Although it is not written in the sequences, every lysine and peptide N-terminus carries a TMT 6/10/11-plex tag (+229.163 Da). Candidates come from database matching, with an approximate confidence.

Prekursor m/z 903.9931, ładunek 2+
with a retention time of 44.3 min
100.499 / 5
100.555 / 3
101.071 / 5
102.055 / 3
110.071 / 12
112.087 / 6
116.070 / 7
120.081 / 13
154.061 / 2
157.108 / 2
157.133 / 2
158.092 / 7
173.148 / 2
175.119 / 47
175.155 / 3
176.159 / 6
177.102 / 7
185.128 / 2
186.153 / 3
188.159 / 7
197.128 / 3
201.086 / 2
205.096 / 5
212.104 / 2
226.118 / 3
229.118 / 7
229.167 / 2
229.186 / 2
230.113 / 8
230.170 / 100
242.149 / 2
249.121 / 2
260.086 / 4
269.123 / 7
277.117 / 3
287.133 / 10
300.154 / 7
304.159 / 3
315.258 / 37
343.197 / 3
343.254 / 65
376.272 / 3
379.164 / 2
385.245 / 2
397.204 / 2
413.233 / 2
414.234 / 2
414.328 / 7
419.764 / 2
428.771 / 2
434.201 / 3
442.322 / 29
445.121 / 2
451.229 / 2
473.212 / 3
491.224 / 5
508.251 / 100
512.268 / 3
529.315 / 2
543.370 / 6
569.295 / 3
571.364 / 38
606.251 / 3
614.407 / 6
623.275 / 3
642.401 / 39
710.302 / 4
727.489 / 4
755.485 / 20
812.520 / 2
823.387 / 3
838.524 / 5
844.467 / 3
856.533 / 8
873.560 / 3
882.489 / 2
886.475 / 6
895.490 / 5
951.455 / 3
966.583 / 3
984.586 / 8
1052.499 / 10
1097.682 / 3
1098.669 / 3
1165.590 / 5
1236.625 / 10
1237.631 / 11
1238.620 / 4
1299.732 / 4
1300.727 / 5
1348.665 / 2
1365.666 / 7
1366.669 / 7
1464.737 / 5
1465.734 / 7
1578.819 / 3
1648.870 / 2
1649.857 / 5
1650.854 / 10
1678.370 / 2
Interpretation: LVEAITQLSDGFER (prob. 90%)
PTMs: only the fixed ones; Elemental formula: C77[13C]4H132N19[15N]O26; Calculated monoisotopic mass: 1805.9726 Da; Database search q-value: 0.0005; Order not fixed by the main ion series: none
Interpreted peaks:
mz,ion
101.07,immonium Q
102.06,immonium E
112.09,immonium R-NH3
120.08,immonium F
157.11,y1-H2O
157.13,int AI-CO
158.09,y1-NH3
175.12,y1
177.10,int GF-CO
185.13,int AI
201.09,int EA
205.10,int GF
212.10,int TQ-H2O
229.12,int VE
230.11,int TQ
230.17,intact tag
242.15,int QL
249.12,int FE-CO
260.09,int SDG
277.12,int FE
287.13,y2-NH3
300.15,int VEA
304.16,y2
315.26,a1
343.20,int ITQ
343.25,b1
414.23,int AITQ
414.33,a2
434.20,y3-NH3
442.32,b2
451.23,y3
491.22,y4-NH3
508.25,y4
543.37,a3
571.36,b3
606.25,y5-NH3
614.41,a4
623.28,y5
642.40,b4
710.30,y6
727.49,a5
755.49,b5
823.39,y7
838.52,b6-H2O
856.53,b6
895.49,precursor-NH3++
951.46,y8
966.58,b7-H2O
984.59,b7
1052.50,y9
1097.68,b8
1165.59,y10
1236.63,y11
1237.63,y11 iso1
1299.73,b10
1300.73,b10 iso1
1365.67,y12
1366.67,y12 iso1
1464.74,y13
1465.73,y13 iso1

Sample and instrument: Protein digestion was performed with trypsin. Spectra were acquired by HCD fragmentation.